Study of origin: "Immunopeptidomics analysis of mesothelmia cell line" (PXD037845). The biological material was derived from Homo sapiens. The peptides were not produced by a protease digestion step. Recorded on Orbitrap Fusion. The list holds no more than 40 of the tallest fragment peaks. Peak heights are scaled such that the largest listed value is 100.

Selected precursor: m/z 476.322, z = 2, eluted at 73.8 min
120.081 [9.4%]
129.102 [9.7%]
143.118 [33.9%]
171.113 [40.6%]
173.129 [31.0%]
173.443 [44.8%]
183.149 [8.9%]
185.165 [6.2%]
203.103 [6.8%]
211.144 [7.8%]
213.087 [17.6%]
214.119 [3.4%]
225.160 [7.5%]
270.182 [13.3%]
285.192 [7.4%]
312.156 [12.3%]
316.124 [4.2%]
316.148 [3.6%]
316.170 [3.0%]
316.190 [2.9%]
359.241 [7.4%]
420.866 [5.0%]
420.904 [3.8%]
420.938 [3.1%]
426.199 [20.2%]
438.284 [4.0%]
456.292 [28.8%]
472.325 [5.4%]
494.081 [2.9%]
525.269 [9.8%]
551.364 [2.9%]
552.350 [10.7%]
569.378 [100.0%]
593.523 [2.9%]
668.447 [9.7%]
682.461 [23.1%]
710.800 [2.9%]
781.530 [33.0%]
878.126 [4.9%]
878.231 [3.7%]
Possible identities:
- AVVLPLARI (99%)
Modifications: none | Monoisotopic mass: 950.6277 Da | Explained intensity: 53% | Bond coverage: 5 of 8 | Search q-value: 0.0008 | From protein: Interferon alpha-inducible protein 27, mitochondrial (IFI27, P40305) | Species: Homo sapiens
Peak labels: 359.24 is y3 +ARI, 472.33 is y4 +L, 569.38 is y5 +P, 285.19 is y5^2, 682.46 is y6 +L, 781.53 is y7 +V, 171.11 is b2 +AV, 270.18 is b3 +V, 552.35 is y5-17, 143.12 is a2, 183.15 is internal-LP-28, 211.14 is internal-LP, 438.28 is internal-PLAR